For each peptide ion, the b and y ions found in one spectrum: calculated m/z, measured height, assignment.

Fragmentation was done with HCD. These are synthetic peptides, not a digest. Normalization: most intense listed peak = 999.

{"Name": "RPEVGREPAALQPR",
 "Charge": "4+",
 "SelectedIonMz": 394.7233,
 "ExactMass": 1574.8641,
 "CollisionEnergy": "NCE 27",
 "mass_to_charge": [532.286,272.172,496.767,588.828,400.230,412.722,175.119,513.314,383.204,597.341,461.249,584.352,519.296,254.161,441.246,136.589,547.807,257.161,652.857,192.106,275.484],
 "I": [999,484,386,341,276,191,175,145,137,122,119,80,72,47,40,39,27,26,15,11,10],
 "ann": ["b10 2+","y2","b9 2+","b11 2+","y3","b7 2+","y1","y4","b3","y11 2+","b8 2+","y5","y9 2+","b2","y8 2+","y2 2+","y10 2+","y4 2+","b12 2+","b3 2+","b7 3+"]}

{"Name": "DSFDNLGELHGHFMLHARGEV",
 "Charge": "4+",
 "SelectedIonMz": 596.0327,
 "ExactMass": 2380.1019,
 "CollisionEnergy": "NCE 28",
 "mass_to_charge": [677.999,845.418,727.022,563.947,639.656,118.086,601.642,203.066,695.844,627.314,752.385,901.960,668.347,530.274,958.981,531.289,1016.495,334.677,350.135,464.231],
 "I": [999,896,692,640,406,388,384,364,354,307,288,228,194,180,145,113,100,88,84,80],
 "ann": ["y18 3+","y15 2+","y19 3+","y15 3+","y17 3+","y1","y16 3+","b2","y12 2+","y11 2+","y13 2+","y16 2+","y6","y9 2+","y17 2+","y5","y18 2+","y6 2+","b3","y12 3+"]}

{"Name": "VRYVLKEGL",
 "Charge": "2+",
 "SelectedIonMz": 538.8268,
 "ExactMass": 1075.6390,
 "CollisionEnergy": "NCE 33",
 "mass_to_charge": [759.488,631.393,444.769,473.279,518.309,189.123,132.102,446.261,888.530,559.345,318.166,256.177,821.477,419.240,945.552,380.247],
 "I": [999,978,814,488,307,252,240,206,176,80,78,71,66,63,30,29],
 "ann": ["b6","b5","b7 2+","b8 2+","b4","y2","y1","y4","b7","y5","y3","b2","y7","b3","b8","b6 2+"]}

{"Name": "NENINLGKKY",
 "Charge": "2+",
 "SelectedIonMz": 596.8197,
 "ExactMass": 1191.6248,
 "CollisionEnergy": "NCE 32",
 "mass_to_charge": [244.093,949.547,722.420,310.176,358.136,182.081,495.293,835.504,608.377,471.220,539.798,475.277,438.271,698.347,1078.589,506.283],
 "I": [999,945,734,490,473,444,443,416,238,203,176,170,165,95,75,50],
 "ann": ["b2","y8","y6","y2","b3","y1","y4","y7","y5","b4","y9 2+","y8 2+","y3","b6","y9","b9 2+"]}

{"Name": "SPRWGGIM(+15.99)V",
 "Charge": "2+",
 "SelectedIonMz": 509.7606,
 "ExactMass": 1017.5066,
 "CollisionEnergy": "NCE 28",
 "mass_to_charge": [754.399,265.122,451.221,641.315,901.435,377.703,118.086,378.206,584.294,341.193,527.273,834.429,492.249,466.245,185.092,678.328],
 "I": [999,342,226,205,160,116,92,75,50,45,32,24,23,21,16,9],
 "ann": ["b7","y2","b8 2+","b6","b8","b7 2+","y1","y3","b5","b3","b4","y7","y5","y8 2+","b2","y6"]}

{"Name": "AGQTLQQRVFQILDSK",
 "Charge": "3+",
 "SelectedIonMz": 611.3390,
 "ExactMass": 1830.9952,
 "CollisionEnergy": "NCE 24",
 "mass_to_charge": [788.446,681.380,737.922,617.351,234.145,852.476,880.986,850.467,257.124,553.322,129.066,703.398,358.172,575.340,471.256,491.775,629.339,599.315,462.256,442.241,349.172,843.452,565.309,685.881,799.936,949.535,982.543,1129.611,425.737,147.113,742.423],
 "I": [999,483,454,215,172,163,139,120,112,85,82,73,65,52,50,43,43,42,41,35,29,28,27,26,25,25,14,14,8,7,5],
 "ann": ["y13 2+","y11 2+","y12 2+","y10 2+","y2","y14 2+","y15 2+","y7","b3","y9 2+","b2","y6","b4","y5","b5","b9 2+","b11 2+","b6","y4","b8 2+","y3","b15 2+","b10 2+","b12 2+","b14 2+","y8","b9","b10","y7 2+","y1","b13 2+"]}

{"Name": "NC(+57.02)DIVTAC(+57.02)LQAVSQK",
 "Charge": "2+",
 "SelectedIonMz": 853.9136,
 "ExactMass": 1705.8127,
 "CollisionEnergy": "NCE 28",
 "mass_to_charge": [1105.567,390.108,1204.635,503.192,275.081,1004.519,933.482,362.203,532.309,1432.746,1317.719,602.260,773.452,461.272,147.113,660.367],
 "I": [999,851,728,482,475,395,374,368,166,166,150,147,83,82,54,49],
 "ann": ["y10","b3","y11","b4","b2","y9","y8","y3","y5","y13","y12","b5","y7","y4","y1","y6"]}

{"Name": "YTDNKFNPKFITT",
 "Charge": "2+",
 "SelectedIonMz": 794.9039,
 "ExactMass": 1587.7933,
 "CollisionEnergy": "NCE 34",
 "mass_to_charge": [221.113,883.394,265.118,628.309,706.413,769.352,380.145,120.066,622.283,494.188,554.775,442.201,980.447,684.851,1108.542,1255.611,609.361,820.456,967.525,481.266,1368.695,1209.663,662.848,1324.690,334.197,1095.620,490.727,548.313,735.375],
 "I": [999,833,775,684,497,465,268,264,234,230,178,174,166,137,110,103,100,95,79,64,58,48,42,38,38,38,27,27,23],
 "ann": ["y2","b7","b2","b10 2+","y6","b6","b3","y1","b5","b4","b9 2+","b7 2+","b8","b11 2+","b9","b10","y5","y7","y8","y4","b11","y10","y11 2+","y11","y3","y9","b8 2+","y9 2+","b12 2+"]}

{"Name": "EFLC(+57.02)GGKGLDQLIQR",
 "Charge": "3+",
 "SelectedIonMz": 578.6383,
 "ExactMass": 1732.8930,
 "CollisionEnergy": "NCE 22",
 "mass_to_charge": [672.856,592.841,729.398,416.262,277.118,529.346,564.330,772.431,303.178,657.404,390.202,386.719,175.119,329.206,208.634,659.827,539.255,550.233,942.537,471.772,535.819],
 "I": [999,929,630,305,176,175,112,84,83,75,50,48,42,39,20,19,13,13,13,13,12],
 "ann": ["y12 2+","y11 2+","y13 2+","y3","b2","y4","y10 2+","y6","y2","y5","b3","y6 2+","y1","y5 2+","y3 2+","b12 2+","b10 2+","b4","y8","y8 2+","y9 2+"]}

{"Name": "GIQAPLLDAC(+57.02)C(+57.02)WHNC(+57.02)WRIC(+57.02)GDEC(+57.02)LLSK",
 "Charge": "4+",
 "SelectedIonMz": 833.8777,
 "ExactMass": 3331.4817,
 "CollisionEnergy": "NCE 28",
 "mass_to_charge": [988.434,299.171,1012.113,171.113,370.208,918.388,234.145,880.694,956.083,1320.537,974.435,905.905,1263.024,1227.505,147.113,1377.079,842.352,347.229,1067.474,848.884,749.386,620.344,1147.490,1482.148,1054.799,818.672,1433.621],
 "I": [999,714,294,231,208,206,147,127,113,104,99,88,84,83,78,77,71,66,54,49,48,36,32,29,27,21,16],
 "ann": ["y23 3+","b3","y24 3+","b2","b4","y21 3+","y2","y20 3+","y22 3+","y20 2+","y15 2+","y14 2+","y19 2+","y18 2+","y1","y21 2+","y19 3+","y3","y16 2+","y13 2+","y6","y5","y17 2+","y23 2+","y25 3+","y18 3+","y22 2+"]}

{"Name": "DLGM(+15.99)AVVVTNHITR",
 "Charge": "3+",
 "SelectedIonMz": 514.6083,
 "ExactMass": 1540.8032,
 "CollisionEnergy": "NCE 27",
 "mass_to_charge": [657.353,555.325,939.537,229.118,840.469,470.272,519.806,741.400,286.140,628.843,420.738,1038.605,640.353,526.310,433.175,175.119,276.167,389.251,263.658,371.204,504.212,801.417,702.349],
 "I": [999,446,334,328,307,297,251,236,220,150,115,81,79,69,56,52,39,35,32,30,30,30,28],
 "ann": ["y12 2+","y10 2+","y8","b2","y7","y8 2+","y9 2+","y6","b3","y11 2+","y7 2+","y9","y5","y4","b4","y1","y2","y3","y4 2+","y6 2+","b5","b8","b7"]}

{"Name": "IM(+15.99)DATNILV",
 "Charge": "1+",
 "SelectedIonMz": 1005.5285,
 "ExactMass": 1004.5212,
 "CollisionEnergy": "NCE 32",
 "mass_to_charge": [662.281,376.154,775.365,447.191,261.127,548.238,888.450,231.170],
 "I": [999,841,752,607,424,196,64,34],
 "ann": ["b6","b3","b7","b4","b2","b5","b8","y2"]}